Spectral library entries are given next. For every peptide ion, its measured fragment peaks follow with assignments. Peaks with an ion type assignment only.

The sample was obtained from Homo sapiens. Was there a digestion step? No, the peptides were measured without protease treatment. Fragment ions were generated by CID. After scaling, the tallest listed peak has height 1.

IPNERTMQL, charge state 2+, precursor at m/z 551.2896
mz 494.748 intensity 1.00 = y8^2
mz 485.742 intensity 0.24 = b8^2
mz 891.436 intensity 0.18 = y7
mz 842.420 intensity 0.12 = b7
mz 988.487 intensity 0.11 = y8
mz 477.229 intensity 0.06 = b8-17^2
mz 648.350 intensity 0.05 = y5
mz 242.150 intensity 0.04 = y2-18
mz 777.392 intensity 0.03 = y6
mz 971.460 intensity 0.03 = y8-17
mz 260.160 intensity 0.02 = y2
mz 970.474 intensity 0.02 = b8
mz 610.330 intensity 0.02 = b5
mz 729.337 intensity 0.02 = PNERTM internal
mz 454.230 intensity 0.02 = b4
mz 711.378 intensity 0.02 = b6
mz 243.134 intensity 0.02 = y2-17
mz 497.246 intensity 0.02 = PNER internal
mz 211.144 intensity 0.01 = b2
mz 476.737 intensity 0.01 = b8-18^2
mz 183.149 intensity 0.01 = a2
mz 341.145 intensity 0.01 = PNE internal
mz 873.430 intensity 0.01 = y7-18
mz 446.219 intensity 0.01 = y7^2
Chance of being right: 99%

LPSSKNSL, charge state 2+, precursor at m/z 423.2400
mz 366.698 intensity 1.00 = y7^2
mz 635.337 intensity 0.36 = y6
mz 211.144 intensity 0.14 = b2
mz 732.390 intensity 0.13 = y7
mz 617.326 intensity 0.10 = y6-18
mz 357.693 intensity 0.09 = b7^2
mz 183.149 intensity 0.07 = a2
mz 548.305 intensity 0.05 = y5
mz 358.185 intensity 0.04 = y7-17^2
mz 309.166 intensity 0.03 = y6-18^2
mz 714.378 intensity 0.02 = b7
mz 348.688 intensity 0.02 = b7-18^2
mz 461.272 intensity 0.02 = y4
mz 349.183 intensity 0.01 = b7-17^2
mz 318.172 intensity 0.01 = y6^2
mz 715.367 intensity 0.01 = y7-17
mz 298.176 intensity 0.01 = b3
mz 219.134 intensity 0.01 = y2
Chance of being right: 99%

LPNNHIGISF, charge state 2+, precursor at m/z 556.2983
mz 859.480 intensity 1.00 = b8
mz 499.756 intensity 0.76 = y9^2
mz 253.118 intensity 0.43 = y2
mz 689.374 intensity 0.42 = b6
mz 576.288 intensity 0.29 = b5
mz 901.457 intensity 0.24 = y8
mz 473.758 intensity 0.24 = b9^2
mz 430.241 intensity 0.22 = b8^2
mz 746.395 intensity 0.21 = b7
mz 464.751 intensity 0.19 = b9-18^2
mz 998.496 intensity 0.16 = y9
mz 536.307 intensity 0.12 = y5
Chance of being right: 99%

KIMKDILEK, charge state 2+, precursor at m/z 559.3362
mz 876.487 intensity 1.00 = y7
mz 989.572 intensity 0.93 = y8
mz 502.324 intensity 0.48 = y4
mz 971.564 intensity 0.48 = b8
mz 495.288 intensity 0.37 = y8^2
mz 598.338 intensity 0.31 = b5-18
mz 745.448 intensity 0.28 = y6
mz 617.349 intensity 0.23 = y5
mz 842.513 intensity 0.19 = b7
mz 858.472 intensity 0.10 = y7-18
mz 954.535 intensity 0.09 = b8-17
mz 616.350 intensity 0.09 = b5
mz 260.143 intensity 0.09 = MK internal
mz 501.323 intensity 0.09 = b4
Chance of being right: 99%

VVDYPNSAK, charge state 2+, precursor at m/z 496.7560
mz 794.368 intensity 1.00 = y7
mz 516.278 intensity 0.16 = y5
mz 199.144 intensity 0.15 = b2
mz 171.149 intensity 0.12 = a2
mz 679.341 intensity 0.10 = y6
mz 314.171 intensity 0.08 = b3
mz 477.235 intensity 0.07 = b4
mz 449.239 intensity 0.05 = a4
mz 893.437 intensity 0.02 = y8
mz 776.357 intensity 0.02 = y7-18
mz 447.222 intensity 0.01 = y8^2
Chance of being right: 99%